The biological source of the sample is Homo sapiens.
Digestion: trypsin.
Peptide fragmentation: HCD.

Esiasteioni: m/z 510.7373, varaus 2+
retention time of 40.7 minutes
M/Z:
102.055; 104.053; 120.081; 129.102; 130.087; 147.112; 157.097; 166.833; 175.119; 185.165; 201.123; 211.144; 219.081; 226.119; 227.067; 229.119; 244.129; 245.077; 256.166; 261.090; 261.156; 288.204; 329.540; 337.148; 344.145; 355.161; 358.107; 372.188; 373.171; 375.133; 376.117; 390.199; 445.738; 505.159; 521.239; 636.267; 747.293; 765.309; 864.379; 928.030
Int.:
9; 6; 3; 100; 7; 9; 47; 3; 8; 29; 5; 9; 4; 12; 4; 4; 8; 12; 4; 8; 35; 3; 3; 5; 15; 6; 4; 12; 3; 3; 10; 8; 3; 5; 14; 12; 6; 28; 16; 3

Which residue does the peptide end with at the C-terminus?
The residue is lysine (K).

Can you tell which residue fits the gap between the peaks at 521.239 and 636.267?
Here the gap is 115.028, a match for aspartate (D) with its residue mass of 115.027.

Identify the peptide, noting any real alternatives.
(+43.01)-LVEDMENK (confidence 0.99)

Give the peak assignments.
102.055: Imm-E
104.053: Imm-M
129.102: a1+
130.087: y1-NH3+
147.112: y1+
157.097: b1+
201.123: int(VE-CO)
227.067: int(ED-H2O)
229.119: int(VE)
244.129: y2-NH3+
245.077: int(ED)
256.166: b2+
261.090: int(ME)
261.156: y2+
344.145: int(VED)
358.107: int(EDM-H2O)
372.188: y3-H2O+
373.171: y3-NH3+
375.133: int(MEN)
376.117: int(EDM)
390.199: y3+
505.159: int(EDME)
521.239: y4+
636.267: y5+
747.293: y6-H2O+
765.309: y6+
864.379: y7+

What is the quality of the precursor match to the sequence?
The error is +0.7 ppm, given a calculated m/z of 510.7370.